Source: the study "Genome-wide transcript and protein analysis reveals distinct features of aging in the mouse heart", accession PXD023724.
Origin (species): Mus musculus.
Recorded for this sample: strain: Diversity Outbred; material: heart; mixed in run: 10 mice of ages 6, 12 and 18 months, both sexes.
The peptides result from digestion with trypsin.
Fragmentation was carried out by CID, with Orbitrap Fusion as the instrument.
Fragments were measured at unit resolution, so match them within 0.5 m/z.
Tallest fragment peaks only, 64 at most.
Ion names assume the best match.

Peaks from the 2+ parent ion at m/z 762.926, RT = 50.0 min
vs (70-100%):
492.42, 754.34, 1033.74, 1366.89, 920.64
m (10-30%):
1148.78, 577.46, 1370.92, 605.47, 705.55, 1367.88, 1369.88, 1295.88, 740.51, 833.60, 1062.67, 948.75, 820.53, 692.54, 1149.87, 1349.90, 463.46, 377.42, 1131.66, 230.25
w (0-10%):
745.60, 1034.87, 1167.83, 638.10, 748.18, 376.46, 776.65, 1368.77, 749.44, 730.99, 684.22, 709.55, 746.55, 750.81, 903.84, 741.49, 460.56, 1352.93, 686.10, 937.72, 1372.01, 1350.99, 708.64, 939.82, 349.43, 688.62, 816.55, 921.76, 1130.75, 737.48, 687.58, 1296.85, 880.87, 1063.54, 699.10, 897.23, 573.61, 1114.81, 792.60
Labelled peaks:
ion	m/z
y(1) +K(tmt)	376.46
y(2) +S	463.46
y(4) +QN	705.55
y(5) +Q	833.60
y(6) +S	920.64
y(7) +I	1033.74
y(8) +D	1148.78
b(1) +(tmt)-F	377.42
b(2) +D	492.42
b(3) +I	605.47
b(4) +S	692.54
b(5) +Q	820.53
b(6) +Q	948.75
b(7) +N	1062.67
y(4)-H2O	687.58
y(4)-NH3	688.62
y(5)-NH3	816.55
y(8)-H2O	1130.75
b(8)-H2O	1131.66
a(1)	349.43
a(5)	792.60
y(3) or a(3)	577.46
parent-H2O++	754.34
y(6) isotope	921.76
y(7) isotope	1034.87
b(7) isotope	1063.54
y(8) isotope	1149.87
Peptide: (tmt)-FDISQQNSK(tmt)
How sure: 0.99
Other candidates: none found
Modified residues: a TMT 6/10/11-plex tag on the N-terminus and a TMT 6/10/11-plex tag on K9; Formula: C61[13C]8H111N15[15N]2O21; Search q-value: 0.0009; Protein's organism: Mus musculus; Precursor neutral mass: 1523.837 Da; Cleavage: one end was not made by the enzyme; Order not fixed by the main ion series: none